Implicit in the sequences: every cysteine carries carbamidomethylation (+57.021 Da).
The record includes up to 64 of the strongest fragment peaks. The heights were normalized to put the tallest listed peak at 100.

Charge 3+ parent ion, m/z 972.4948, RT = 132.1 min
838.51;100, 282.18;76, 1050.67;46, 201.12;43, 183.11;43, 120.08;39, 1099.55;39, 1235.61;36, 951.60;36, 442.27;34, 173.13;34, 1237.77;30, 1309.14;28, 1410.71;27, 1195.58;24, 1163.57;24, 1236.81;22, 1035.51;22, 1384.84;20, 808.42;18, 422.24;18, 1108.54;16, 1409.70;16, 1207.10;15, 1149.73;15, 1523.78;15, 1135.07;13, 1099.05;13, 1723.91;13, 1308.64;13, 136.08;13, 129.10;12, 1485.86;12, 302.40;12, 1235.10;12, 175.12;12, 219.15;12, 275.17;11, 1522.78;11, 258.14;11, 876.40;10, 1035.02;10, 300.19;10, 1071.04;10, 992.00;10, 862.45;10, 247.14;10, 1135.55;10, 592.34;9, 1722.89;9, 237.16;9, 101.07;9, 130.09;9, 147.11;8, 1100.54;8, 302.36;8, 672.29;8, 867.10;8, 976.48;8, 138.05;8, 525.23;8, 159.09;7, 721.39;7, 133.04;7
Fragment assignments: 147.11 (y1) | 275.17 (y2) | 422.24 (y3) | 592.34 (y5) | 721.39 (y6) | 808.42 (y7) | 1108.54 (y9) | 1195.58 (y10) | 1308.64 (y11) | 1409.70 (y12) | 1522.78 (y13) | 1722.89 (y15) | 1035.02 (y18^2+) | 1099.05 (y20^2+) | 1235.10 (y24^2+) | 201.12 (b2) | 300.19 (b3) | 129.10 (y1-18) | 130.09 (y1-17) | 258.14 (y2-17) | 183.11 (b2-18) | 282.18 (b3-18) | 173.13 (a2) | 101.07 (imm. Q) | 120.08 (imm. F) | 133.04 (imm. C(cam)) | 136.08 (imm. Y) | 1035.51 (y18^2+ iso1) | 1410.71 (y12 iso1) | 1523.78 (y13 iso1) | 1723.91 (y15 iso1)
ID: VTVFGSGAGASCVSLLTLSHYSEGLFQK
ID confidence: very strong
Other contenders: none
PTMs: only the fixed ones
Calculated mass: 2914.4535 Da
Backbone bonds with an ion: 17 of 27
Measured neutral mass: 2914.463 Da
Order not fixed by the main ion series: V1-T2, G5-A8, G9-A10, S11-V13, S14-L15, H20-Y21, G24-L25

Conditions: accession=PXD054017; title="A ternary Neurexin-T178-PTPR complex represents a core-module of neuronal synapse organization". The study's record names Mus musculus and Rattus norvegicus. Experimental condition: material: brain membrane fraction; treatment: none (input membranes); method: Q Exactive HF-X, HCD top25. The digest was prepared with trypsin. The data were collected using HCD fragmentation.